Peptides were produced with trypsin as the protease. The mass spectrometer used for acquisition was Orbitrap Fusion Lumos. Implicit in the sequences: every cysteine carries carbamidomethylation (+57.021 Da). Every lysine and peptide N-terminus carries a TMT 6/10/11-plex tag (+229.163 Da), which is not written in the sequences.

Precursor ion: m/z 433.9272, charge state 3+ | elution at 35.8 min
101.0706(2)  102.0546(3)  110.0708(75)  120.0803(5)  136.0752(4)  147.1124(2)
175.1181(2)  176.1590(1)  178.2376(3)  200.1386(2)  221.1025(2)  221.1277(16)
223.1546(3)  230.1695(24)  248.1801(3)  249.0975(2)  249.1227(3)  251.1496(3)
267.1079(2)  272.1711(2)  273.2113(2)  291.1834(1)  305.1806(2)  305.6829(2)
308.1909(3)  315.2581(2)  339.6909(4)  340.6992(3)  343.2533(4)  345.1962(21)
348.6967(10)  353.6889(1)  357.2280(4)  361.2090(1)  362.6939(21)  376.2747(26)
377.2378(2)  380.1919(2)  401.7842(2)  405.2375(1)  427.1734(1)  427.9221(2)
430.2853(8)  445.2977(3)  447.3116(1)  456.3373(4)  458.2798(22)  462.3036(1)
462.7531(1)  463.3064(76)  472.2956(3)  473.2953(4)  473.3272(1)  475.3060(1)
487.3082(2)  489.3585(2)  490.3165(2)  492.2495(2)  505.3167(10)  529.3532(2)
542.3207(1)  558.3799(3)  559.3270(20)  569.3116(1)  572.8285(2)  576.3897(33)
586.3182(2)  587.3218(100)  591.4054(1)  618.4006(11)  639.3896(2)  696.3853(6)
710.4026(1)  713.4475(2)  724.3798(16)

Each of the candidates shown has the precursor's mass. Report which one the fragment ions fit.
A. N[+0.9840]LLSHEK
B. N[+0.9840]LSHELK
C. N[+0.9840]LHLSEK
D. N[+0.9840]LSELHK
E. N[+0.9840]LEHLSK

E

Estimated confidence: almost certain, 99%
Annotation:
b3+ 587.3218
y2+ 463.3064
immonium H 110.0708
y3+ 576.3897
y1+ 376.2747
intact tag 230.1695
b2+ 458.2798
b4++ 362.6939
b1+ 345.1962
a3+ 559.3270
b4+ 724.3798
a2+ 430.2853
a4+ 696.3853
y4++ 357.2280
y3-H2O+ 558.3799
int. HL 251.1496
immonium E 102.0546
y2-H2O++ 223.1546
y2-H2O+ 445.2977
int. EH 267.1079
int. LEH 380.1919
y4+ 713.4475
precursor-H2O+++ 427.9221
int. EH-H2O 249.0975
b6++ 462.7531
b4-H2O++ 353.6889
b3-H2O+ 569.3116